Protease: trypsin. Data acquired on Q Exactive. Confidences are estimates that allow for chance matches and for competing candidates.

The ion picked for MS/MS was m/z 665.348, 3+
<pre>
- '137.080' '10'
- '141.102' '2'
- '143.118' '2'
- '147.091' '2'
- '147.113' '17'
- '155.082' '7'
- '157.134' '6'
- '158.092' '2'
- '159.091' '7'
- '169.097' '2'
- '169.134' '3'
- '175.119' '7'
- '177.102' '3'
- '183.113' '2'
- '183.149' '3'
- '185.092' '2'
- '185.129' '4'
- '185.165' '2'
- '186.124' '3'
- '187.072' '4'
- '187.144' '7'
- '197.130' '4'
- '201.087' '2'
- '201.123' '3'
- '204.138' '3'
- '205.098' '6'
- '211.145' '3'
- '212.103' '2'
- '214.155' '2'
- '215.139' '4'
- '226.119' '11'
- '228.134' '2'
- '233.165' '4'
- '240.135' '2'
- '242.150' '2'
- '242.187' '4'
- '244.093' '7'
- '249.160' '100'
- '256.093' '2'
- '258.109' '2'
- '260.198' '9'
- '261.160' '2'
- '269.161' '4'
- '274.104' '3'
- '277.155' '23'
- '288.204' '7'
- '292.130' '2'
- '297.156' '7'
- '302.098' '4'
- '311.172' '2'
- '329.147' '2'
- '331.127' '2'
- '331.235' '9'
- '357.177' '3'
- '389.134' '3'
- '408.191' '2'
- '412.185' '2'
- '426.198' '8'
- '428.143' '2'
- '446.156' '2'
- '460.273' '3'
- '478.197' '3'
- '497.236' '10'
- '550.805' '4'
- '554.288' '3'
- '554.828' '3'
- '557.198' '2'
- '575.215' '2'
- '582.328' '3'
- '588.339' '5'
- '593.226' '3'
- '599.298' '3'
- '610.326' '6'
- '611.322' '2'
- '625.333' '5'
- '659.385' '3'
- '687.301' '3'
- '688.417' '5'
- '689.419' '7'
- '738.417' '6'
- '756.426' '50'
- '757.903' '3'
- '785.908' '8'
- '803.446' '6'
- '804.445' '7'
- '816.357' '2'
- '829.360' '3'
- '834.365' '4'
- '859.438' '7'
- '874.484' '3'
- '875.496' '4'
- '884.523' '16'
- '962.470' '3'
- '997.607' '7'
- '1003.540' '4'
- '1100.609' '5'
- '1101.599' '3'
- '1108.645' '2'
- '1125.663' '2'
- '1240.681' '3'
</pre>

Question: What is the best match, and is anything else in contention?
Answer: YLFGSGEDQLKPAGAEALK
Confidence: 99%
Other possibilities: none in contention

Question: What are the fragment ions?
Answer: 147.113 y1+; 260.198 y2+; 331.235 y3+; 460.273 y4+; 588.339 y6+; 756.426 y8+; 884.523 y9+; 997.607 y10+; 1125.663 y11+; 1240.681 y12+; 785.908 y16++; 859.438 y17++; 277.155 b2+; 242.187 y2-H2O+; 738.417 y8-H2O+; 1108.645 y11-NH3+; 554.828 y11-NH3++; 249.160 a2+; 141.102 int PA-CO; 157.134 int AL-CO; 169.097 int PA; 177.102 int FG-CO; 185.129 int AL; 187.072 int GE; 201.087 int AE; 205.098 int FG; 214.155 int QL-CO; 226.119 int PAG; 233.165 int LF-CO; 242.150 int QL; 244.093 int DQ; 256.093 int SGE-H2O; 258.109 int GAE; 261.160 int LF; 274.104 int SGE; 292.130 int FGS; 297.156 int PAGA; 302.098 int GED; 329.147 int AGAE; 331.127 int GSGE; 357.177 int DQL; 389.134 int SGED; 426.198 int PAGAE; 497.236 int PAGAEA

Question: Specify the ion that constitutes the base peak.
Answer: The peak at m/z 249.160 comes from a2+, that is, the first 2 residues (YL), charge 1+, minus CO.

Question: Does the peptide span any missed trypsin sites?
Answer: No missed sites.